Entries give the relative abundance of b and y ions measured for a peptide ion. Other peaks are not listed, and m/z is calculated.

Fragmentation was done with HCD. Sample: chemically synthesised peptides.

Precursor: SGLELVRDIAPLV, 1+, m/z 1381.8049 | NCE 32
258.14 8 b3
328.22 16 y3
387.19 39 b4
500.27 59 b5
599.34 34 b6
755.44 35 b7
783.47 10 y7
870.47 100 b8
882.54 15 y8
983.55 19 b9
995.62 54 y9
1054.59 37 b10
1264.73 20 b12

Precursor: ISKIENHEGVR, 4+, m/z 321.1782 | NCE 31
175.12 100 y1
274.19 5 y2
299.16 48 y5^2
329.22 8 b3
331.21 84 y3
356.18 38 y6^2
361.20 11 y9^3
390.21 15 y10^3
420.70 35 y7^2
442.30 4 b4
460.25 79 y4
477.24 77 y8^2
597.31 30 y5
711.35 41 y6
840.40 30 y7
953.48 3 y8

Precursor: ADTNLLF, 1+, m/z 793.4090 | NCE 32
166.09 6 y1
187.07 11 b2
279.17 7 y2
288.12 19 b3
402.16 48 b4
515.25 100 b5
628.33 16 b6

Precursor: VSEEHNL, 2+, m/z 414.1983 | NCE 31
187.11 28 b2
246.14 10 y2
383.20 63 y3
512.25 22 y4
641.29 11 y5
728.32 100 y6

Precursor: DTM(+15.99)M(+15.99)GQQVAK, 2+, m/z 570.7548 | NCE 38
147.11 91 y1
217.08 24 b2
218.15 100 y2
317.22 24 y3
364.12 11 b3
445.28 19 y4
573.34 20 y5
630.36 97 y6
777.39 40 y7

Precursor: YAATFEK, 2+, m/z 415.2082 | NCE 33
147.11 44 y1
235.11 43 b2
276.16 55 y2
423.22 63 y3
524.27 45 y4
595.31 88 y5
666.35 100 y6

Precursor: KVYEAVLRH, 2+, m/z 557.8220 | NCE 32
156.08 32 y1
228.17 8 b2
312.18 4 y2
391.23 3 b3
425.26 5 y3
444.24 5 y7^2
480.29 3 b8^2
493.77 1 y8^2
520.28 2 b4
524.33 8 y4
595.37 25 y5
690.38 1 b6
724.41 24 y6
803.47 1 b7
887.47 100 y7
959.57 7 b8
986.54 32 y8

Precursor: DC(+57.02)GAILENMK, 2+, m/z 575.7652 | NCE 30
147.11 7 y1
276.06 30 b2
278.15 6 y2
333.09 36 b3
392.20 19 y3
404.12 26 b4
517.21 6 b5
521.24 23 y4
634.32 100 y5
747.41 41 y6
818.44 15 y7
875.47 73 y8

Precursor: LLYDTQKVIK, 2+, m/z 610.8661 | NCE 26
147.11 14 y1
227.18 36 b2
260.20 7 y2
359.27 3 y3
390.24 3 b3
416.25 2 y7^2
481.27 1 b8^2
487.36 3 y4
497.78 72 y8^2
505.27 3 b4
554.32 36 y9^2
615.42 4 y5
716.47 14 y6
734.37 1 b6
831.49 30 y7
862.47 4 b7
961.54 14 b8
994.56 100 y8
1074.62 14 b9
1107.64 6 y9

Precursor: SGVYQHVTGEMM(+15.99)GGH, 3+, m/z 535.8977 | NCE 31
145.06 30 b2
156.08 70 y1
213.10 9 y2
244.13 33 b3
270.12 26 y3
274.60 6 y5^2
336.66 4 b6^2
367.63 2 y7^2
386.19 2 b7^2
407.19 2 b4
417.16 23 y4
418.16 9 y8^2
436.72 2 b8^2
529.75 2 b10^2
548.20 26 y5
600.25 13 y11^2
672.31 13 b6
677.24 6 y6
681.78 100 y12^2
731.32 25 y13^2
734.26 34 y7
759.83 27 y14^2
835.31 65 y8
872.43 2 b8
929.45 2 b9
934.38 24 y9
1058.49 5 b10
1071.43 20 y10
1189.53 2 b11

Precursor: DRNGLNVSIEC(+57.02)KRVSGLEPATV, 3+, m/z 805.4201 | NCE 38
118.09 27 y1
219.13 100 y2
272.14 14 b2
335.67 8 b6^2
385.20 9 b7^2
386.18 9 b3
387.22 28 y4
443.20 8 b4
556.28 29 b5
670.33 63 b6
769.40 29 b7
771.89 17 b13^2
856.43 37 b8
893.45 26 b16^2
950.00 30 b17^2
969.51 14 b9
1014.52 93 b18^2
1098.55 26 b10

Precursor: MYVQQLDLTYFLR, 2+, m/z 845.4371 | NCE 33
175.12 16 y1
288.20 9 y2
295.11 100 b2
394.18 24 b3
435.27 15 y3
522.24 7 b4
598.33 21 y4
650.30 5 b5
699.38 33 y5
763.38 2 b6
812.47 46 y6
927.49 68 y7
1040.58 67 y8
1168.64 63 y9
1296.69 44 y10
1395.76 21 y11
1558.83 1 y12

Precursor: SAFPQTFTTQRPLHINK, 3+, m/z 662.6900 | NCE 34
131.08 55 y2^2
147.11 35 y1
159.08 45 b2
261.16 80 y2
306.14 12 b3
374.24 32 y3
511.30 15 y4
553.83 5 y9^2
604.35 18 y10^2
677.88 20 y11^2
721.44 18 y6
728.41 85 y12^2
792.44 40 y13^2
840.96 100 y14^2
863.46 5 b15^2
877.54 10 y7
914.50 8 y15^2
1005.60 8 y8
1106.64 10 y9
1207.69 22 y10
1354.76 15 y11
1455.81 25 y12

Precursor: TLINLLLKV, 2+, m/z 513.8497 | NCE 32
118.09 4 y1
215.14 78 b2
246.18 40 y2
328.22 4 b3
359.27 21 y3
406.78 4 y7^2
442.27 5 b4
455.31 8 b8^2
472.35 13 y4
555.35 7 b5
585.43 17 y5
668.43 4 b6
699.48 48 y6
812.56 100 y7
925.64 6 y8